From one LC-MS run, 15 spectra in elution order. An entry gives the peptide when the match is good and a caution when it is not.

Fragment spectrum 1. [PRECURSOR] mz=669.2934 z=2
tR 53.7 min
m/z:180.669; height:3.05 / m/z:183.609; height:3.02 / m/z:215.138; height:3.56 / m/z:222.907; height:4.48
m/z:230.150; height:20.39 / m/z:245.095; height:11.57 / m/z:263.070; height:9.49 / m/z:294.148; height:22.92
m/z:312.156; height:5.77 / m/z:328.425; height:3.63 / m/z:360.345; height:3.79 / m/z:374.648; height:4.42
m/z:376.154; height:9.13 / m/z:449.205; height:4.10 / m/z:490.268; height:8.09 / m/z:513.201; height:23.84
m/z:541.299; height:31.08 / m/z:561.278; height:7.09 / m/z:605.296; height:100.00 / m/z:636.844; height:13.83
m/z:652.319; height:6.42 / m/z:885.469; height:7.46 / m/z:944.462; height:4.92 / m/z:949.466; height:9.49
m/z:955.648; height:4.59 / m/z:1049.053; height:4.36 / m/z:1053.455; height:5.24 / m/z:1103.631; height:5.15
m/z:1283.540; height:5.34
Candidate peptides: unassigned

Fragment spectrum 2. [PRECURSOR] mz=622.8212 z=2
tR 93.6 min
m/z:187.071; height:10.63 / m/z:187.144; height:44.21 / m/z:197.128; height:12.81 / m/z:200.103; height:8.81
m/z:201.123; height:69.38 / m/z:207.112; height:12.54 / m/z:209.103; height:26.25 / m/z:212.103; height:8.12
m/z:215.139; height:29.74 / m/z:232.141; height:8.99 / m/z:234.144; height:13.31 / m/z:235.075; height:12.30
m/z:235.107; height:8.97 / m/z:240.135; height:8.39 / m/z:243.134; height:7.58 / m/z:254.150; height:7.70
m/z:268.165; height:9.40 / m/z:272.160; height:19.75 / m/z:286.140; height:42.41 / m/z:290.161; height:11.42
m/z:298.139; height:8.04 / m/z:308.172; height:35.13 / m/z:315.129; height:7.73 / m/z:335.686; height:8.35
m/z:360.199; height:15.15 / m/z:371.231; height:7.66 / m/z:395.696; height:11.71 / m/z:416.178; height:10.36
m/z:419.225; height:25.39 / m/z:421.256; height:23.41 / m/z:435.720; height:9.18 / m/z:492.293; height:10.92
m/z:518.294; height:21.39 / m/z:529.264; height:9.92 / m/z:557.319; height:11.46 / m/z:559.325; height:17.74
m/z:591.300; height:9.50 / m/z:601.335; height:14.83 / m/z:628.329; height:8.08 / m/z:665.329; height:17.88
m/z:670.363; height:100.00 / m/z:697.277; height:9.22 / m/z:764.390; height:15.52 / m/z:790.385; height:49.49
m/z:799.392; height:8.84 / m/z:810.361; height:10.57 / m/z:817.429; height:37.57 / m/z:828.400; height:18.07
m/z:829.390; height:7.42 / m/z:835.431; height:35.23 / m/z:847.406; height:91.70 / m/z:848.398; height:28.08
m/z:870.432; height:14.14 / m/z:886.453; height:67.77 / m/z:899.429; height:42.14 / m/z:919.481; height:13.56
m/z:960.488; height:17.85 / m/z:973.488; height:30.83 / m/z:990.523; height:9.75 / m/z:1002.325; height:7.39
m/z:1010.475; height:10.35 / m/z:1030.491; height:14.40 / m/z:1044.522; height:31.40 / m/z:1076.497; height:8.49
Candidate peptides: unassigned
Some peaks fit a peptide that may have been co-isolated: GVEIGPAFDNAR/2 at m/z 623.31, with b3 at 286.140 | y3 at 360.199 | y7 at 790.385 | y8 at 847.406 | y9 at 960.488

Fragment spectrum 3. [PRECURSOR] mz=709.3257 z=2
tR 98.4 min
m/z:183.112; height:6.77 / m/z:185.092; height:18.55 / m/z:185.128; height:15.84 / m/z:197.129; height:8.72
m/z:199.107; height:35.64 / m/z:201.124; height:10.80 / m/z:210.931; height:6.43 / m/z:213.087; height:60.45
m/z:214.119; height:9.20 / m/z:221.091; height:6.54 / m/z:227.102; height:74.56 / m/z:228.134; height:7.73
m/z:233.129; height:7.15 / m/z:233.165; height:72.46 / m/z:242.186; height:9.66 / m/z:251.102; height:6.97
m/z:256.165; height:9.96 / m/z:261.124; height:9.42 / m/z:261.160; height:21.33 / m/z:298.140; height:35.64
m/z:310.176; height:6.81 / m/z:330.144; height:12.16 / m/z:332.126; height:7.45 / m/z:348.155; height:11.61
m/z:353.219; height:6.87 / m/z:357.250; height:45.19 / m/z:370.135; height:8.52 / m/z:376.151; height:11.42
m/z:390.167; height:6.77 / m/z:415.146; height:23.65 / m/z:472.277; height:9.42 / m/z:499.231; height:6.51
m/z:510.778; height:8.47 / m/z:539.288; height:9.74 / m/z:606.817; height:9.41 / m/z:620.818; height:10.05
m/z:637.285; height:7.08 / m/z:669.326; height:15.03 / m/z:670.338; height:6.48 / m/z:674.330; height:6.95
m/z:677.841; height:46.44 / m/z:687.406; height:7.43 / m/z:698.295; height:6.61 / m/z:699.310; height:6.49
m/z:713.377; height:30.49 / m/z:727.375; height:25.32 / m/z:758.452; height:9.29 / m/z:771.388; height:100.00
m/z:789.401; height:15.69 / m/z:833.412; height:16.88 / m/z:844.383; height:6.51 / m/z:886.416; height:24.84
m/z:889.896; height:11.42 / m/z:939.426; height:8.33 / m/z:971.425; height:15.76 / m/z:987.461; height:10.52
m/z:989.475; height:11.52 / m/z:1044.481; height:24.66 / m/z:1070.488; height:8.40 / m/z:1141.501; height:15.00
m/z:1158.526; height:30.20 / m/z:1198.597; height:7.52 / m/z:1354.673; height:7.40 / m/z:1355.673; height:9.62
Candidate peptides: unidentified
Some peaks fit a peptide that may have been co-isolated: FLNGTDPSDDPLK/2 at m/z 709.84, with b2 at 261.160 | y3 at 357.250 | y4 at 472.277 | y7 at 771.388 | y8 at 886.416 | y9 at 987.461 | y10 at 1044.481 | y11 at 1158.526

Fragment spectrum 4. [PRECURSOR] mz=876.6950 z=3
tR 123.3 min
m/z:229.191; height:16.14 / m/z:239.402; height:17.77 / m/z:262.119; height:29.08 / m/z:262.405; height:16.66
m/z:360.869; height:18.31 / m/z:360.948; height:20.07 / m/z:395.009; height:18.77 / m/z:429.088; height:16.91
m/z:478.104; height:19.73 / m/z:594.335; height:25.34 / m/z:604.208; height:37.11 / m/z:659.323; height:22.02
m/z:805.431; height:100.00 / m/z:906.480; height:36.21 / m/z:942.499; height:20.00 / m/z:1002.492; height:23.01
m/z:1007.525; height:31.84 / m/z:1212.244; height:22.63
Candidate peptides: unknown

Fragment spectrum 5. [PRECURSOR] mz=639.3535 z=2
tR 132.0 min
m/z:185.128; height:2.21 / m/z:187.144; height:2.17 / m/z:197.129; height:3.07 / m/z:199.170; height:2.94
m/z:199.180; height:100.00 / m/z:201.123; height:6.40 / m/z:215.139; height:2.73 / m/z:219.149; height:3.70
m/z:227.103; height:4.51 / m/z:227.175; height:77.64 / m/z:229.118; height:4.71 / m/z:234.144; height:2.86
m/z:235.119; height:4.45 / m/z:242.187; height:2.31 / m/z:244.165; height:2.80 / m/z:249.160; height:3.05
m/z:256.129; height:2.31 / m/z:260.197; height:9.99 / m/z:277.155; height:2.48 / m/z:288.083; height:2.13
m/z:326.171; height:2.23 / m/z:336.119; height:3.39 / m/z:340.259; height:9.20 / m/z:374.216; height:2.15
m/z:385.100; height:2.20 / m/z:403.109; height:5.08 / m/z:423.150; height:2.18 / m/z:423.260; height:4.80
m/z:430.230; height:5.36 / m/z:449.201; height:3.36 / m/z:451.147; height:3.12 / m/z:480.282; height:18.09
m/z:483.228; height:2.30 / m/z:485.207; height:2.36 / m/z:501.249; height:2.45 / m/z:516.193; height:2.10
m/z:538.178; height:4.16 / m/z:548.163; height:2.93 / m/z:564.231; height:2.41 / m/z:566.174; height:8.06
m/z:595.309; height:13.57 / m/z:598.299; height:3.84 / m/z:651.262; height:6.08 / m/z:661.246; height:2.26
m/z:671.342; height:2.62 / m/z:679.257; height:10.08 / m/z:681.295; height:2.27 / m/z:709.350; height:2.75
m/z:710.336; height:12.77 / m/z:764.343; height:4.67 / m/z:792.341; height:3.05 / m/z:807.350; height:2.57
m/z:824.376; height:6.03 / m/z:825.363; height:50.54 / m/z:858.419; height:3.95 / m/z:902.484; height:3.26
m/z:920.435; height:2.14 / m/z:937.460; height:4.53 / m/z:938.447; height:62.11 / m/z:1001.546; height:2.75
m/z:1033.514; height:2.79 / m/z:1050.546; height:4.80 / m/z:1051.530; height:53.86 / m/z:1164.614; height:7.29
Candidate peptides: unassigned

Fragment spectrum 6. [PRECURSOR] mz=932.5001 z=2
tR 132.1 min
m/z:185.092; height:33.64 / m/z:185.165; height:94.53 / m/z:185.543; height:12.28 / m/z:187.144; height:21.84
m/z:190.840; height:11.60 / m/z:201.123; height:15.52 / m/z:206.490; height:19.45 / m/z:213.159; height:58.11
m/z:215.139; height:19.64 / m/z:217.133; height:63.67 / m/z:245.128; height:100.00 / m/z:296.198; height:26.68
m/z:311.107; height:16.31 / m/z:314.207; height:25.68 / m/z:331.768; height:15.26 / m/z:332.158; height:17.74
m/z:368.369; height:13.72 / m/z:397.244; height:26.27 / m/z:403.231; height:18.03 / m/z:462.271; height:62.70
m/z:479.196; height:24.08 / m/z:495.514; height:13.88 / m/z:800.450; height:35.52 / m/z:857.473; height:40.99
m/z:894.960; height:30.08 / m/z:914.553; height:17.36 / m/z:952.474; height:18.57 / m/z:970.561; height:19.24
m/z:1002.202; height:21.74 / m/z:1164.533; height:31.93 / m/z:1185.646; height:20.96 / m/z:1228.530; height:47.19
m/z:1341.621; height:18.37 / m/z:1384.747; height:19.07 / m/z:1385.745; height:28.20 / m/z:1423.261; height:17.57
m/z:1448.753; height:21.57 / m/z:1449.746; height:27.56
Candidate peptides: unassigned
Some peaks fit a peptide that may have been co-isolated: IVTTPAYM(+15.99)LGPGISDIAK/2 at m/z 932.00, with b2 at 213.159 | b3 at 314.207 | y8 at 800.450 | y9 at 857.473 | y10 at 970.561 | y14 at 1448.753

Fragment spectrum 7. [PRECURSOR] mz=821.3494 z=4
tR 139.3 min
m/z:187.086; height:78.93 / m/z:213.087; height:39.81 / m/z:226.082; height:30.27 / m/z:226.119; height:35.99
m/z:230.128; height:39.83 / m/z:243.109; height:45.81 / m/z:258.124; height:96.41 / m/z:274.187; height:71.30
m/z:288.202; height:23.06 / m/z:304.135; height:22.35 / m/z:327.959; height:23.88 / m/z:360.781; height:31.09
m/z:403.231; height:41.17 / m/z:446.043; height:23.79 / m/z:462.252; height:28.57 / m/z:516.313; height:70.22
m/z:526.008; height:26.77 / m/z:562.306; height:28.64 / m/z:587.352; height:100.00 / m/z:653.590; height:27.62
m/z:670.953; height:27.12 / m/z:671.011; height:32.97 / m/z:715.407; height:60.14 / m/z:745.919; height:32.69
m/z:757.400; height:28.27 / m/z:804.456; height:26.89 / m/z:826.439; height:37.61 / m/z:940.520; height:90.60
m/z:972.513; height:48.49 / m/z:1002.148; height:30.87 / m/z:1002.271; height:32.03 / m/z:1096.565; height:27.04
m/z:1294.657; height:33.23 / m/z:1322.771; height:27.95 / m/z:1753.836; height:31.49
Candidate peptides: no peptide assigned

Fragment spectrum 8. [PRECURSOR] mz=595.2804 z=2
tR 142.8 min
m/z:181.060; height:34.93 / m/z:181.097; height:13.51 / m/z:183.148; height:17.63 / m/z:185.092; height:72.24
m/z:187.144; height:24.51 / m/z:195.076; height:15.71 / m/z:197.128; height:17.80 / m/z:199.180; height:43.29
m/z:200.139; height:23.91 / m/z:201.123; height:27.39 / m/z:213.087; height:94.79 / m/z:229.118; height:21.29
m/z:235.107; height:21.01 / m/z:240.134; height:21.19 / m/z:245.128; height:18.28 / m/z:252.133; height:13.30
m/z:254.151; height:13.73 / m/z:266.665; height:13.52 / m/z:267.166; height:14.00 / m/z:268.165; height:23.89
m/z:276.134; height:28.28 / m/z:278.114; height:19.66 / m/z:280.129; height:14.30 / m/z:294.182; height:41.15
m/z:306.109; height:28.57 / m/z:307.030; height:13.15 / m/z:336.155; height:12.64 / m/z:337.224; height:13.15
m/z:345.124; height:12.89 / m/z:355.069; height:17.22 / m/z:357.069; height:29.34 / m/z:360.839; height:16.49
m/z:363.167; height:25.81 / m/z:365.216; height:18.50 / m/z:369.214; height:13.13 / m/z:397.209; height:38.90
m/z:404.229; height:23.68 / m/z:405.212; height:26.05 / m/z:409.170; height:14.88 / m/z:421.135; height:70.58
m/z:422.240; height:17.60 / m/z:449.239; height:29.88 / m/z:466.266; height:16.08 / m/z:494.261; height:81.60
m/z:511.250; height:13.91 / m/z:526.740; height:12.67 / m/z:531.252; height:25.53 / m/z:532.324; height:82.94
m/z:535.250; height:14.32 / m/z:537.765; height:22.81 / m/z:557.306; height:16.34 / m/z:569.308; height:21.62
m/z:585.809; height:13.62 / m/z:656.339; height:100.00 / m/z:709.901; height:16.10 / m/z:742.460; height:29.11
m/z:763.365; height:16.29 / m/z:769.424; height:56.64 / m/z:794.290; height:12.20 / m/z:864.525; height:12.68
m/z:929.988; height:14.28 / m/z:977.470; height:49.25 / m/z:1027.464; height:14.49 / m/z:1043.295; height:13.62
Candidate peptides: no peptide assigned

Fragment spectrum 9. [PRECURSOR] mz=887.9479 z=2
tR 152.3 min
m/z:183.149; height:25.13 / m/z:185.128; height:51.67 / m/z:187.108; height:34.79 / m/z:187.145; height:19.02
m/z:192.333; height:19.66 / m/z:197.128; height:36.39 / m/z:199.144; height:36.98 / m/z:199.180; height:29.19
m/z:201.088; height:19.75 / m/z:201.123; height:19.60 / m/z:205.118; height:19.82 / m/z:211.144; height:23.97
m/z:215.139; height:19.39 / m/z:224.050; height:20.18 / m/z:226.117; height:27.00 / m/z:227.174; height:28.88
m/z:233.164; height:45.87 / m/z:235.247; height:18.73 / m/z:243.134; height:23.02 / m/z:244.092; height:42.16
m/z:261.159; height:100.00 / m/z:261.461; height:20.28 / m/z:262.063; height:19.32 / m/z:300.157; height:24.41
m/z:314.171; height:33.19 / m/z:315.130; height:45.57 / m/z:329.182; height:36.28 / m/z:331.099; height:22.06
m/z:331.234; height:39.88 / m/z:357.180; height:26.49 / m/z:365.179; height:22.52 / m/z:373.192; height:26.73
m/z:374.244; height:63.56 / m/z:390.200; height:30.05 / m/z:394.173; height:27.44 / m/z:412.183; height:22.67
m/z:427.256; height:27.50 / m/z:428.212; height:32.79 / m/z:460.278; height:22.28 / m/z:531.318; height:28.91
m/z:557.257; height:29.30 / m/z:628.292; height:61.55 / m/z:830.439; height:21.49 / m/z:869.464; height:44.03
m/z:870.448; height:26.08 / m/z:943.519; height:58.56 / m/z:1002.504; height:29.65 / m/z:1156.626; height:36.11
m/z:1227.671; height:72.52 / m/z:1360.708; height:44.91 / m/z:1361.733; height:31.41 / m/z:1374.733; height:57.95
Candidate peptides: unknown

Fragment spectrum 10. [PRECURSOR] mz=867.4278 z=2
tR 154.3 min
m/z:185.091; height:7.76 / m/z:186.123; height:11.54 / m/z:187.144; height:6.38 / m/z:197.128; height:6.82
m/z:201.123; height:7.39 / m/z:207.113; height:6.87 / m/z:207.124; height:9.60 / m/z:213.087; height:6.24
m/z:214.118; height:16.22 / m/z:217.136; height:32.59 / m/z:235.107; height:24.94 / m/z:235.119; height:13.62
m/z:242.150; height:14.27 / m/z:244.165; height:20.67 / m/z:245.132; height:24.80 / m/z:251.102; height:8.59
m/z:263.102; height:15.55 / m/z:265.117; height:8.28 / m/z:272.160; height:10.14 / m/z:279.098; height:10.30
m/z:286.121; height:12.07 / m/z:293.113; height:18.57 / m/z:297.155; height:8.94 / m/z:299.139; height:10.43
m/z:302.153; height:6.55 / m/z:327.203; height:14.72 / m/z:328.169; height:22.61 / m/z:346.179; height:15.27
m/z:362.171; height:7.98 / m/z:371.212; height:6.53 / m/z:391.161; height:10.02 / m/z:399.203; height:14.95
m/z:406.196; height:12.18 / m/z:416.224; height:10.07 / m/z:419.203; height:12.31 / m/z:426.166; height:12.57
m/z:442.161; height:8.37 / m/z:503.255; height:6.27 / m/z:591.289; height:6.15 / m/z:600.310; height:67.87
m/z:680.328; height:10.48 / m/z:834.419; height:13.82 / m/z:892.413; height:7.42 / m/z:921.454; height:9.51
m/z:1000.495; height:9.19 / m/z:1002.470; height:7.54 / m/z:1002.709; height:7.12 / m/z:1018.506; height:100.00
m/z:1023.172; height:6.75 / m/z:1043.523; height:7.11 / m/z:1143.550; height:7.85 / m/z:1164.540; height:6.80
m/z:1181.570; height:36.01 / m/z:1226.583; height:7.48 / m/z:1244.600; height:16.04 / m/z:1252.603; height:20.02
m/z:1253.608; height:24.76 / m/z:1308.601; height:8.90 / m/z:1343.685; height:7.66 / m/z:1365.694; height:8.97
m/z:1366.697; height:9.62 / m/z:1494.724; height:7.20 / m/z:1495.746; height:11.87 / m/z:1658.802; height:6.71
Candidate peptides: unassigned
Some peaks fit a peptide that may have been co-isolated: LMTAVFDYYELAYPSPHPSPSGR/3 at m/z 866.75, with b2 at 245.132 | b3 at 346.179 | y4 at 416.224 | y5 at 503.255 | y6 at 600.310 | y8 at 834.419 | y9 at 921.454 | y10 at 1018.506 | y11 at 1181.570 | y12 at 1252.603 | y13 at 1365.694 | y14 at 1494.724

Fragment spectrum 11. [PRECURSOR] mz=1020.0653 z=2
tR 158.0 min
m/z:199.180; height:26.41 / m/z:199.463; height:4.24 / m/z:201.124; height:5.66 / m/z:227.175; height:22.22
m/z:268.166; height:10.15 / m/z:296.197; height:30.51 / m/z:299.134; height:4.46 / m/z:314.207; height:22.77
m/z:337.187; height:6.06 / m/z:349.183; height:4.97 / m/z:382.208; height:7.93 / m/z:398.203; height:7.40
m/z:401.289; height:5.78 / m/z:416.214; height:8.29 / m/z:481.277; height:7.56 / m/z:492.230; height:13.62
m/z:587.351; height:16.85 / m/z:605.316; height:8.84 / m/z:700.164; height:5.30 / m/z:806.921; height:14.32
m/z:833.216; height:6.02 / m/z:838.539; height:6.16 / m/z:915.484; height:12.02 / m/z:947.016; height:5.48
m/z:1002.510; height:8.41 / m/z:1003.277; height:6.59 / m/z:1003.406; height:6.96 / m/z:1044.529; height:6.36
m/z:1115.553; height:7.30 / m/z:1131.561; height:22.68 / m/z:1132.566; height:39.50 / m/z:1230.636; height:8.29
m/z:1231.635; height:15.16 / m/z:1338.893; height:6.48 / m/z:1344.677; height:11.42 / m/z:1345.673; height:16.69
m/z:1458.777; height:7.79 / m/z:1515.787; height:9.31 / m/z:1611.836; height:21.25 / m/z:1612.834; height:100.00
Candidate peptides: none found
Some peaks fit a peptide that may have been co-isolated: LISLPGLNVSEQAEGEIIR/2 at m/z 1019.57, with b2 at 227.175 | b3 at 314.207 | y3 at 401.289 | y5 at 587.351 | y8 at 915.484 | y9 at 1044.529 | y10 at 1131.561 | y11 at 1230.636 | y12 at 1344.677 | y15 at 1611.836

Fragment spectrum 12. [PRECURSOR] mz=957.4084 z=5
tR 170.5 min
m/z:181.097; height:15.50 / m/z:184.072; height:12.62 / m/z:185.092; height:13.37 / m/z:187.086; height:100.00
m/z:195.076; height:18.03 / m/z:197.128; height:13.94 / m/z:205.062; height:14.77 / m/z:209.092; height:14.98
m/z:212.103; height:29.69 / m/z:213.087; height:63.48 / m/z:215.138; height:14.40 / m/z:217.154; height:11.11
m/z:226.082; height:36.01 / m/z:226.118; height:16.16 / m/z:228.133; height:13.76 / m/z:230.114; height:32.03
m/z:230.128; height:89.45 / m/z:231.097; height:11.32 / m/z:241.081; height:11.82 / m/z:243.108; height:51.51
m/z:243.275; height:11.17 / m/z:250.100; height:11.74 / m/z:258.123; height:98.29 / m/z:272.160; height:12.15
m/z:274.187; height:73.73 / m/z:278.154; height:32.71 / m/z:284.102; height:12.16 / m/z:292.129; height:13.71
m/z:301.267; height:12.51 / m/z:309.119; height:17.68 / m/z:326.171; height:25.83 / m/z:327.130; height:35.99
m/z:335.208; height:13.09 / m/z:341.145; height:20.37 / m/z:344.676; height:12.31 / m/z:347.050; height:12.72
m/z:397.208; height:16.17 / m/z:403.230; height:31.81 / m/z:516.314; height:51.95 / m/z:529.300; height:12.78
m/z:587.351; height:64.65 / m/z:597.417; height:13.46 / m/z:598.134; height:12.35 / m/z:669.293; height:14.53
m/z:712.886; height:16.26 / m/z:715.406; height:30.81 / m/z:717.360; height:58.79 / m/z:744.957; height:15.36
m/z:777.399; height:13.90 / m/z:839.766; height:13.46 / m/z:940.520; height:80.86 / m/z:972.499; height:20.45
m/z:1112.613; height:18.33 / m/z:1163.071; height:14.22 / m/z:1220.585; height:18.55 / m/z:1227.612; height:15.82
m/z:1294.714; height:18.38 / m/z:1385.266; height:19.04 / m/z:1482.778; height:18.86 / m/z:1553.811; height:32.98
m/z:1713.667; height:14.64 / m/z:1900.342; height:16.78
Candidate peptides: no peptide assigned

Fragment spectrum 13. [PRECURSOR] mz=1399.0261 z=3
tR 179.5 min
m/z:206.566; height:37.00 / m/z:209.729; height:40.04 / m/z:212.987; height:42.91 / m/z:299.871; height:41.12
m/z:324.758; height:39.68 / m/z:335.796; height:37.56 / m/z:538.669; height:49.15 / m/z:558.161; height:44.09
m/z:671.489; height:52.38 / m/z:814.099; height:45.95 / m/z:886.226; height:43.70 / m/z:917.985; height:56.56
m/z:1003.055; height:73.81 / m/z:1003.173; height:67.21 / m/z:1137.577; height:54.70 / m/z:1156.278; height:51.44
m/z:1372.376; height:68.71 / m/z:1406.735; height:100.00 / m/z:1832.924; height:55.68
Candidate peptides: no confident match

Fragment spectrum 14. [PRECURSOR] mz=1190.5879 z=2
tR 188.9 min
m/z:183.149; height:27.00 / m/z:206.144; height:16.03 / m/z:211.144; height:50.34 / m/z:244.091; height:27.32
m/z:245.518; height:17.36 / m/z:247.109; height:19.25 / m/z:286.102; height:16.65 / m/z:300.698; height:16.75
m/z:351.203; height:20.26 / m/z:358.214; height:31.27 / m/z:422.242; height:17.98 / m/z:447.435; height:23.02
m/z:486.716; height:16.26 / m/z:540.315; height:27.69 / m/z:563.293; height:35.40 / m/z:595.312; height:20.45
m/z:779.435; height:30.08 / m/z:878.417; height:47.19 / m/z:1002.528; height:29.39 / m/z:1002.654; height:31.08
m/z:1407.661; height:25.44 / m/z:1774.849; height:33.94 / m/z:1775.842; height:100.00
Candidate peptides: no reliable match

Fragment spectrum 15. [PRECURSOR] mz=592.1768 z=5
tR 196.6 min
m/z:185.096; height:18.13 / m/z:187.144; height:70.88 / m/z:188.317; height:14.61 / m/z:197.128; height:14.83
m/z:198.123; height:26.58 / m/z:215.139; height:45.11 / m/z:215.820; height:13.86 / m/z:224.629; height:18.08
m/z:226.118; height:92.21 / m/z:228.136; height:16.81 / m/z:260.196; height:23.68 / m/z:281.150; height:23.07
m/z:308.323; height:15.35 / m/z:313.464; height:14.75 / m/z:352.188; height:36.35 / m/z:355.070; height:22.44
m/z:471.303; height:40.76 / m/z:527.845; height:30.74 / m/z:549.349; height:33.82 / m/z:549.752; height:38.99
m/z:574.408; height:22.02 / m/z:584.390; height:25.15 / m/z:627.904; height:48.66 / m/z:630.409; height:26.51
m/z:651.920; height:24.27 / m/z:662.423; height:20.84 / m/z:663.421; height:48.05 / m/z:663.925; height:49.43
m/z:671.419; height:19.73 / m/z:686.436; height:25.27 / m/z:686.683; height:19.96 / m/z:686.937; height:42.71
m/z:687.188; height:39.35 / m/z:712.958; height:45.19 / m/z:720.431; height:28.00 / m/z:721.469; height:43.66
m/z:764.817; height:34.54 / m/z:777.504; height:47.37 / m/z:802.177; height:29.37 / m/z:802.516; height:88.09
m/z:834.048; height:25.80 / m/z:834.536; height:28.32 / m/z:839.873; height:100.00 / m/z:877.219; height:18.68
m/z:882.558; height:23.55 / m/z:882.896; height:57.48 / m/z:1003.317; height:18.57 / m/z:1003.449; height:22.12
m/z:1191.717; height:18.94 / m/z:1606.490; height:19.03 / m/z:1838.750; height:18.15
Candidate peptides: unidentified

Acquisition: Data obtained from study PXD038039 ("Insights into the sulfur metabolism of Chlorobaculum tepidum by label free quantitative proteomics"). In terms of species, the sample is from Chlorobaculum tepidum TLS. Recorded for this sample: material: whole cell lysate; time: 20 hours post incubation. Digestion: trypsin. For these spectra the fragmentation method was HCD.